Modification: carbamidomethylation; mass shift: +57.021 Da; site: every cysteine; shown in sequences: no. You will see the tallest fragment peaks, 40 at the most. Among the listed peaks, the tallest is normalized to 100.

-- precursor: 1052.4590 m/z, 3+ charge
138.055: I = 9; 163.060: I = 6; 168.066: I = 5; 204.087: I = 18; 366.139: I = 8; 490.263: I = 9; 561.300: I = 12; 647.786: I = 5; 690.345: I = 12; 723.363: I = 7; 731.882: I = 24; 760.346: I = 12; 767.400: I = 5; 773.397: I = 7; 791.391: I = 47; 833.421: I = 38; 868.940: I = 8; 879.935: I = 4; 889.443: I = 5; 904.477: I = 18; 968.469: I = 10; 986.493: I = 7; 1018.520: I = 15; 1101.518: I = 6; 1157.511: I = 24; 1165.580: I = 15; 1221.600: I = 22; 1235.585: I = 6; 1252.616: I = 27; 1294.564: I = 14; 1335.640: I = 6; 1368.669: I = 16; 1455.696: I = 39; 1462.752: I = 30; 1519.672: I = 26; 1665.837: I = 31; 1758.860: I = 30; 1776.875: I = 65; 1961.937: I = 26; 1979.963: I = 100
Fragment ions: [(1979.963, "Y1"), (1776.875, "Y0"), (791.391, "y8"), (1455.696, "b14-NH3"), (1462.752, "y14"), (1252.616, "y12"), (731.882, "y14++"), (904.477, "y9"), (204.087, "HexNAc"), (1018.520, "y10"), (1165.580, "y11"), (561.300, "y6"), (690.345, "y7"), (490.263, "y5"), (138.055, "HexNAc fragment"), (366.139, "HexHexNAc"), (723.363, "y14-NH3++"), (986.493, "b9"), (1235.585, "y12-NH3"), (168.066, "HexNAc-2H2O"), (767.400, "y15++")]
What it could be:
* ENAPLSFN(+1378.48)ITEAGQSAK | fairly high, 90%
Formula: C128H207N23O68 | Theoretical neutral mass: 3154.3447 Da | Error: +3.3 ppm | Matched intensity: 62% | Species: Toxoplasma gondii

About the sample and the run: Species in the dataset: Homo sapiens and Toxoplasma gondii RH. Peptides were generated by digestion with trypsin. The mass spectrometer used for acquisition was Q Exactive HF.